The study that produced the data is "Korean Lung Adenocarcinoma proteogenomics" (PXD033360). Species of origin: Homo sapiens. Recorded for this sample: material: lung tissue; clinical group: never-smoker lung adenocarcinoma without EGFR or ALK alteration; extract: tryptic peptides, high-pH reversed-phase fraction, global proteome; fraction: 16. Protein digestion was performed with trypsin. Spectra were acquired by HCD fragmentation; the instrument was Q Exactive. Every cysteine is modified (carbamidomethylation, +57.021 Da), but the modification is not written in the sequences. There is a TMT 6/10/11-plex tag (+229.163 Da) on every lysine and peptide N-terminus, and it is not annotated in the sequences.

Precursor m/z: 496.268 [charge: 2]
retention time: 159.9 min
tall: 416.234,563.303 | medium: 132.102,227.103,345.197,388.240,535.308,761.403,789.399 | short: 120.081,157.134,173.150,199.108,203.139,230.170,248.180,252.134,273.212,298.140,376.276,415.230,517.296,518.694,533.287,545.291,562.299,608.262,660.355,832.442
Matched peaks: y1 = 132.102 | y2 = 203.139 | b1 = 345.197 | b2 = 416.234 | b3 = 563.303 | b4 = 660.355 | b5 = 789.399 | b3-H2O = 545.291 | a2 = 388.240 | a3 = 535.308 | a5 = 761.403 | int PE-CO = 199.108 | int PE = 227.103 | int PEA = 298.140 | Imm-F = 120.081 | tag ion = 230.170
First choice: DAFPEAI [99%]
Modified residues: only the fixed ones | Formula: C43[13C]4H71N8[15N]O14 | Calculated monoisotopic mass: 990.5225 Da | Matched intensity: 92% | Cleavages seen: 6 of 6 | From protein: NADH dehydrogenase [ubiquinone] 1 alpha subcomplex subunit 9, mitochondrial (NDUFA9, Q16795) | Protein positions: 193-199 | Taxon: Homo sapiens | Precursor neutral mass: 990.521 Da | Peptide ends: one end was not made by the enzyme | Stretches of unproven order: none